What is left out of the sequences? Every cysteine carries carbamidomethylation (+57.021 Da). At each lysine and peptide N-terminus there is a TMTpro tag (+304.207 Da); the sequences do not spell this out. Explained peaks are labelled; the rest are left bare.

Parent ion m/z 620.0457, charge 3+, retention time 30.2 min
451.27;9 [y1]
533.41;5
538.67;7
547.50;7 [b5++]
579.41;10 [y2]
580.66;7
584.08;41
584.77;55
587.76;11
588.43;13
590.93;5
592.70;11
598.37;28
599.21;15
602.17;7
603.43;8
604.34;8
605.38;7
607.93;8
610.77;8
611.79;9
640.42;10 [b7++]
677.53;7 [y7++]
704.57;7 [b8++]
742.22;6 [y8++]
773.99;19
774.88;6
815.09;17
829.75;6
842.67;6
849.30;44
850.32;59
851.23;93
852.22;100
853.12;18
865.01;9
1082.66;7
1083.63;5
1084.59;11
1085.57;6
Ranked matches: {"AEVGKGEQK": "fairly confident, 90%"}
Mods: only the fixed ones
Elemental formula: C63[13C]21H143N15[15N]6O24
Precursor mass error: +0.6 ppm
Share of listed intensity explained: 8%
Backbone bonds with an ion: 5 of 8
Protein match: Neurofilament medium polypeptide (NEFM, P07197)
Organism: Homo sapiens
Precursor neutral mass: 1857.115 Da

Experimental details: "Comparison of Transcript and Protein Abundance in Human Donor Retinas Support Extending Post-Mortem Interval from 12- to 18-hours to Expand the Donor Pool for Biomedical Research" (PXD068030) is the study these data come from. The origin of the sample is Homo sapiens. Conditions of this sample: material: retina (macular punch inferior to fovea); mixed in multiplex: post-mortem interval 12 h and 18 h, 7 donors; fraction: high pH fraction 25% acetonitrile. The protease used was trypsin. Fragmentation by CID; spectra measured on Orbitrap Eclipse. Fragment masses are of low resolution, good to about 0.5 m/z.